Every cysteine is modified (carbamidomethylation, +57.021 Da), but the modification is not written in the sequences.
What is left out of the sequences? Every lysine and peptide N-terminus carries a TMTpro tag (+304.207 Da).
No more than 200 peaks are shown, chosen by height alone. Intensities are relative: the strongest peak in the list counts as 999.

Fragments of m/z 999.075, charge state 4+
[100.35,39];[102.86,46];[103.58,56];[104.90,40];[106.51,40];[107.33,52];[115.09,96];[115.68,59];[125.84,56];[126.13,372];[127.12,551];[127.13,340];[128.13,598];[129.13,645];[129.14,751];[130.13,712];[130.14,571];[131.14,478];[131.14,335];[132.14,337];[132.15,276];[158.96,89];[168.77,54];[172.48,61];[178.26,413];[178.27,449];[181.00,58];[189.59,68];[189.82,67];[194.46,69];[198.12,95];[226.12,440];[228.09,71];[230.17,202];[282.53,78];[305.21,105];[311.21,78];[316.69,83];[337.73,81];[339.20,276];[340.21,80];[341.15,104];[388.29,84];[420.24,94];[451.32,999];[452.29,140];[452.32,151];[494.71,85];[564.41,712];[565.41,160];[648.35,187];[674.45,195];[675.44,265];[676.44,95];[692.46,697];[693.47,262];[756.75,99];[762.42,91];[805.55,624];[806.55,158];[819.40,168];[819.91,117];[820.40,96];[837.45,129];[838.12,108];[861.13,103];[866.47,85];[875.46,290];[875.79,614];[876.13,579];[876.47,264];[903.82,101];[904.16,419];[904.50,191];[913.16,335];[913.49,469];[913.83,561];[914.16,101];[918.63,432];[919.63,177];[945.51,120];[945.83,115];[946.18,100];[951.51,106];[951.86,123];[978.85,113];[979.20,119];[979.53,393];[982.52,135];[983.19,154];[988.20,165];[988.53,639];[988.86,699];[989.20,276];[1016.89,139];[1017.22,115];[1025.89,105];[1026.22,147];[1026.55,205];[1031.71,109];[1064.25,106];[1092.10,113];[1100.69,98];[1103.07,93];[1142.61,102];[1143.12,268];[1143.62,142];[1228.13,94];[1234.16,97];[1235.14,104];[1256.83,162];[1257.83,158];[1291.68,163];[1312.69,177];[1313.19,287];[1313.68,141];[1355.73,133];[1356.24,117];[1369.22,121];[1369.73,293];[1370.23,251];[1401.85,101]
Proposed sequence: DLDELSRYPEDKITPENLPQILLQLK - very strong
Mods: only the fixed ones
Chemical formula: C162[13C]21H301N37[15N]6O54
Monoisotopic mass: 3992.2656 Da
Matched intensity: 71%
Bond coverage: 15 of 25
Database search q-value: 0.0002
Observed mass: 3992.271 Da
Stretches of unproven order: L2-D3, E4-D11, K12-I13, P15-E16
What each peak is:
* 126.13 = tag reporter
* 127.12 = tag reporter
* 127.13 = tag reporter
* 128.13 = tag reporter
* 129.13 = tag reporter
* 129.14 = tag reporter
* 130.13 = tag reporter
* 130.14 = tag reporter
* 131.14 = tag reporter
* 131.14 = tag reporter
* 132.14 = tag reporter
* 132.15 = tag reporter
* 198.12 = PQ-CO internal
* 226.12 = PQ internal
* 305.21 = intact tag
* 339.20 = LPQ internal
* 340.21 = LPQ internal 13C
* 341.15 = PEN internal
* 420.24 = b1
* 451.32 = y1
* 452.29 = LPQI internal
* 452.32 = y1 13C
* 564.41 = y2
* 565.41 = y2 13C
* 648.35 = b3
* 674.45 = y3-H2O
* 675.44 = y3-NH3
* 676.44 = y3-NH3 13C
* 692.46 = y3
* 693.47 = y3 13C
* 805.55 = y4
* 806.55 = y4 13C
* 819.40 = b11(2+)
* 819.91 = b11(2+) 13C
* 820.40 = b11(2+) 13C2
* 837.45 = b16(3+)
* 875.46 = b17(3+)
* 875.79 = b17(3+) 13C
* 876.13 = b17(3+) 13C2
* 876.47 = b17(3+) 13C3
* 913.16 = b18(3+)
* 913.49 = b18(3+) 13C
* 913.83 = b18(3+) 13C2
* 914.16 = b18(3+) 13C3
* 918.63 = y5
* 919.63 = y5 13C
* 945.51 = b19(3+)
* 945.83 = b19(3+) 13C
* 988.20 = b20(3+)
* 1025.89 = b21(3+)
* 1026.22 = b21(3+) 13C
* 1026.55 = b21(3+) 13C2
* 1031.71 = y6
* 1092.10 = b13(2+)
* 1142.61 = b14(2+)
* 1143.12 = b14(2+) 13C
* 1143.62 = b14(2+) 13C2
* 1256.83 = y8
* 1257.83 = y8 13C
* 1312.69 = b17(2+)
* 1313.19 = b17(2+) 13C
* 1313.68 = b17(2+) 13C2
* 1369.22 = b18(2+)
* 1369.73 = b18(2+) 13C
* 1370.23 = b18(2+) 13C2

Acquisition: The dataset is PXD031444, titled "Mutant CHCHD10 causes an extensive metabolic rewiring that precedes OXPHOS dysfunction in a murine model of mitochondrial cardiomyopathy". Source organism: Mus musculus. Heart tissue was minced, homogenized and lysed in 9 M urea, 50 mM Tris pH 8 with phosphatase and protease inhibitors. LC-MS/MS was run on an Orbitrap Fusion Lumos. Experimental condition: material: heart. The digesting enzyme was trypsin. Instrument: Orbitrap Fusion Lumos; fragmentation: HCD.